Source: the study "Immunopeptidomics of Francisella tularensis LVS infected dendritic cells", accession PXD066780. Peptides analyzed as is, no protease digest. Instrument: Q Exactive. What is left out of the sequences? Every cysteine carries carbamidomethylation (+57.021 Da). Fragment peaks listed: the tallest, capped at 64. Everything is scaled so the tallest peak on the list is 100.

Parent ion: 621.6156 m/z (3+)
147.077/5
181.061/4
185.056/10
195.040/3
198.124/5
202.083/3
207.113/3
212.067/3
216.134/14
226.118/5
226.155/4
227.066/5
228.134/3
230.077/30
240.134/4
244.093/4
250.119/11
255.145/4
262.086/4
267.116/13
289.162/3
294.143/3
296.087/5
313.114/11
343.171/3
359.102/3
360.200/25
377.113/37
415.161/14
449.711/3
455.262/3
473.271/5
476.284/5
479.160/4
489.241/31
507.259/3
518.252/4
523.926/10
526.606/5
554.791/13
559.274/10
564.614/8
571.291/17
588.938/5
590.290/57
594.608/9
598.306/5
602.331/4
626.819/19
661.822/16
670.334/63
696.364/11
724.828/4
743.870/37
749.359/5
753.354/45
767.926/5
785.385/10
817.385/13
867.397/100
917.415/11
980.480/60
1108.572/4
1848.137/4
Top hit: DNM[Oxidation]FSGSKINYTENRA (99%)
Theoretical neutral mass: 1861.8265 Da
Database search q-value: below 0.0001
Source protein: Glucose-6-phosphate isomerase (Gpi, P06745)
Location: 82-97
Observed mass: 1861.825 Da
Order not fixed by the main ion series: D1-N2, N14-A16
Labelled peaks:
198.124 internal SK-H2O
202.083 a2
212.067 b2-H2O
216.134 internal SK
228.134 internal IN
230.077 b2
244.093 internal EN
262.086 internal NM[Oxidation]
313.114 b3-CH4SO
343.171 y3-NH3
359.102 b3-H2O
360.200 y3
377.113 b3
489.241 y4
554.791 y9++
590.290 y5
598.306 y10++
626.819 y11++
661.822 y12-NH3++
670.334 y12++
743.870 y13++
753.354 y6
785.385 y14-CH4SO++
817.385 y14++
867.397 y7
980.480 y8
1108.572 y9